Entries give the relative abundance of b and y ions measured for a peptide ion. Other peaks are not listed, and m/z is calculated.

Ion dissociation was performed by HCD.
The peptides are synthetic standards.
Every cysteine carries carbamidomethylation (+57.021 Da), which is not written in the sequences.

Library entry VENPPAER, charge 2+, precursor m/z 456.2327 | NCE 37
m/z 175.119, intensità 25 y1; m/z 229.118, intensità 42 b2; m/z 236.629, intensità 12 y4(2+); m/z 285.156, intensità 33 y5(2+); m/z 304.162, intensità 4 y2;
m/z 343.161, intensità 3 b3; m/z 375.199, intensità 10 y3; m/z 472.251, intensità 69 y4; m/z 569.304, intensità 100 y5; m/z 683.347, intensità 56 y6;
m/z 812.390, intensità 10 y7

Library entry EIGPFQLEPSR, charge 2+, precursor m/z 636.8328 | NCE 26
m/z 175.119, intensità 3 y1; m/z 243.134, intensità 11 b2; m/z 262.151, intensità 2 y2; m/z 300.155, intensità 2 b3; m/z 359.204, intensità 75 y3;
m/z 438.732, intensità 4 y7(2+); m/z 487.259, intensità 51 y8(2+); m/z 488.246, intensità 46 y4; m/z 515.769, intensità 100 y9(2+); m/z 544.277, intensità 3 b5;
m/z 572.311, intensità 7 y10(2+); m/z 601.330, intensità 52 y5; m/z 672.335, intensità 9 b6; m/z 729.389, intensità 35 y6; m/z 785.419, intensità 3 b7;
m/z 876.457, intensità 12 y7; m/z 914.462, intensità 4 b8; m/z 973.510, intensità 15 y8; m/z 1030.532, intensità 53 y9

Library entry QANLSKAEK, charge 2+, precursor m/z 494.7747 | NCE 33
m/z 147.113, intensità 100 y1; m/z 200.103, intensità 18 b2; m/z 276.155, intensità 22 y2; m/z 314.146, intensità 11 b3; m/z 338.205, intensità 10 y6(2+);
m/z 347.193, intensità 45 y3; m/z 395.227, intensità 8 y7(2+); m/z 421.722, intensità 8 b8(2+); m/z 430.745, intensità 5 y8(2+); m/z 475.287, intensità 28 y4;
m/z 562.320, intensità 96 y5; m/z 675.404, intensità 38 y6; m/z 713.394, intensità 8 b7; m/z 789.446, intensità 69 y7; m/z 842.437, intensità 16 b8;
m/z 860.484, intensità 26 y8

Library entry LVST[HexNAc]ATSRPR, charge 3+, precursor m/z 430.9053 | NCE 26
m/z 213.160, intensità 11 b2; m/z 496.262, intensità 4 y7(2+); m/z 539.778, intensità 100 y8(2+); m/z 589.312, intensità 15 y9(2+)

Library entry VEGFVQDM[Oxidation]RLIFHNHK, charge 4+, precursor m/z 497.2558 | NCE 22
m/z 229.118, intensità 23 b2; m/z 286.140, intensità 1 b3; m/z 404.554, intensità 2 y9(3+); m/z 485.582, intensità 2 y11(3+); m/z 518.605, intensità 6 y12(3+);
m/z 567.628, intensità 2 y13(3+); m/z 586.635, intensità 100 y14(3+); m/z 606.327, intensità 2 y9(2+); m/z 629.649, intensità 24 y15(3+); m/z 663.840, intensità 4 y10(2+);
m/z 682.342, intensità 2 y5; m/z 727.870, intensità 7 y11(2+); m/z 777.404, intensità 6 y12(2+)

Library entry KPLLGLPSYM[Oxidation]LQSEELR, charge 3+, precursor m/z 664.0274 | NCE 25
m/z 175.119, intensità 9 y1; m/z 226.155, intensità 3 b2; m/z 288.203, intensità 12 y2; m/z 339.239, intensità 3 b3; m/z 360.244, intensità 1 b7(2+);
m/z 381.193, intensità 8 y6(2+); m/z 403.760, intensità 2 b8(2+); m/z 417.246, intensità 9 y3; m/z 437.735, intensità 11 y7(2+); m/z 452.323, intensità 9 b4;
m/z 485.292, intensità 7 b9(2+); m/z 509.345, intensità 4 b5; m/z 511.253, intensità 15 y8(2+); m/z 546.288, intensità 19 y4; m/z 558.810, intensità 55 b10(2+);
m/z 592.784, intensità 10 y9(2+); m/z 615.352, intensità 20 b11(2+); m/z 622.429, intensità 48 b6; m/z 633.320, intensità 100 y5; m/z 679.381, intensità 14 b12(2+);
m/z 684.827, intensità 34 y11(2+); m/z 722.897, intensità 4 b13(2+); m/z 761.379, intensità 64 y6; m/z 806.513, intensità 18 b8; m/z 851.940, intensità 2 b15(2+);
m/z 874.463, intensità 48 y7; m/z 969.577, intensità 20 b9; m/z 1021.498, intensità 14 y8; m/z 1116.612, intensità 15 b10; m/z 1184.562, intensità 1 y9;
m/z 1229.696, intensità 6 b11; m/z 1271.594, intensità 1 y10

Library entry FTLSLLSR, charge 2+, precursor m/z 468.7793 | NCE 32
m/z 175.119, intensità 8 y1; m/z 249.123, intensità 22 b2; m/z 262.151, intensità 7 y2; m/z 375.235, intensità 15 y3; m/z 488.319, intensità 20 y4;
m/z 575.351, intensità 80 y5; m/z 688.435, intensità 100 y6; m/z 789.483, intensità 31 y7

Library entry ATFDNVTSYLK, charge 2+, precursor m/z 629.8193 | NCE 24
m/z 147.113, intensità 15 y1; m/z 173.092, intensità 47 b2; m/z 260.197, intensità 12 y2; m/z 320.160, intensità 2 b3; m/z 423.260, intensità 10 y3;
m/z 435.187, intensità 11 b4; m/z 510.292, intensità 23 y4; m/z 543.777, intensità 91 y9(2+); m/z 549.230, intensità 6 b5; m/z 594.301, intensità 28 y10(2+);
m/z 611.340, intensità 86 y5; m/z 648.299, intensità 11 b6; m/z 710.408, intensità 26 y6; m/z 749.346, intensità 3 b7; m/z 824.451, intensità 43 y7;
m/z 836.378, intensità 2 b8; m/z 939.478, intensità 81 y8; m/z 999.442, intensità 2 b9; m/z 1086.547, intensità 100 y9; m/z 1112.526, intensità 3 b10;
m/z 1187.594, intensità 3 y10

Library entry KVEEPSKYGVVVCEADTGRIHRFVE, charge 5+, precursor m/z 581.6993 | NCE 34
m/z 148.060, intensità 53 y1; m/z 228.171, intensità 8 b2; m/z 357.213, intensità 10 b3; m/z 372.209, intensità 1 y9(3+); m/z 394.197, intensità 1 y3;
m/z 434.230, intensità 3 y11(3+); m/z 478.775, intensità 2 y7(2+); m/z 486.256, intensità 38 b4; m/z 507.286, intensità 10 y8(2+); m/z 509.764, intensità 9 b9(2+);
m/z 530.588, intensità 11 y13(3+); m/z 550.298, intensità 10 y4; m/z 557.809, intensità 98 y9(2+); m/z 559.298, intensità 38 b10(2+); m/z 583.309, intensità 5 b5;
m/z 608.832, intensità 39 b11(2+); m/z 615.323, intensità 70 y10(2+); m/z 650.841, intensità 100 y11(2+); m/z 658.366, intensità 10 b12(2+); m/z 670.341, intensità 10 b6;
m/z 687.357, intensità 10 y5; m/z 715.363, intensità 82 y12(2+); m/z 795.378, intensità 93 y13(2+); m/z 798.436, intensità 9 b7; m/z 800.441, intensità 6 y6;
m/z 844.912, intensità 18 y14(2+); m/z 961.499, intensità 4 b8; m/z 1117.589, intensità 3 b10; m/z 1216.657, intensità 2 b11

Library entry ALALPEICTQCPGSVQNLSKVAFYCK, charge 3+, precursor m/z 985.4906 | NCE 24
m/z 185.128, intensità 17 b2; m/z 256.166, intensità 77 b3; m/z 307.143, intensità 2 y2; m/z 369.250, intensità 17 b4; m/z 470.207, intensità 2 y3;
m/z 595.345, intensità 3 b6; m/z 617.275, intensità 3 y4; m/z 688.312, intensità 5 y5; m/z 708.429, intensità 3 b7; m/z 787.381, intensità 3 y6;
m/z 849.438, intensità 6 y15(2+); m/z 868.460, intensità 3 b8; m/z 929.453, intensità 6 y16(2+); m/z 993.482, intensità 3 y17(2+); m/z 1044.006, intensità 5 y18(2+);
m/z 1124.021, intensità 14 y19(2+); m/z 1180.563, intensità 6 y20(2+); m/z 1229.635, intensità 3 y10; m/z 1245.085, intensità 3 y21(2+); m/z 1293.611, intensità 100 y22(2+);
m/z 1350.153, intensità 2 y23(2+); m/z 1385.672, intensità 5 y24(2+); m/z 1697.868, intensità 2 y15

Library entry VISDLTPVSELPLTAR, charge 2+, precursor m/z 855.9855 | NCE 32
m/z 175.119, intensità 4 y1; m/z 213.160, intensità 11 b2; m/z 246.156, intensità 2 y2; m/z 300.192, intensità 3 b3; m/z 347.204, intensità 1 y3;
m/z 415.219, intensità 13 b4; m/z 528.303, intensità 3 b5; m/z 541.814, intensità 5 y10(2+); m/z 557.341, intensità 13 y5; m/z 592.338, intensità 2 y11(2+);
m/z 629.350, intensità 4 b6; m/z 670.425, intensità 8 y6; m/z 799.467, intensità 4 y7; m/z 886.499, intensità 30 y8; m/z 985.568, intensità 4 y9;
m/z 1082.620, intensità 100 y10; m/z 1183.668, intensità 22 y11; m/z 1296.752, intensità 4 y12; m/z 1411.779, intensità 2 y13; m/z 1498.811, intensità 8 y14

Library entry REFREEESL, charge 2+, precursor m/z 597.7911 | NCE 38
m/z 132.102, intensità 68 y1; m/z 219.134, intensità 89 y2; m/z 286.151, intensità 47 b2; m/z 295.164, intensità 39 b4(2+); m/z 359.685, intensità 40 b5(2+);
m/z 424.206, intensità 88 b6(2+); m/z 433.219, intensità 47 b3; m/z 488.728, intensità 100 b7(2+); m/z 532.244, intensità 62 b8(2+); m/z 762.363, intensità 11 y6;
m/z 909.431, intensità 65 y7; m/z 1038.474, intensità 53 y8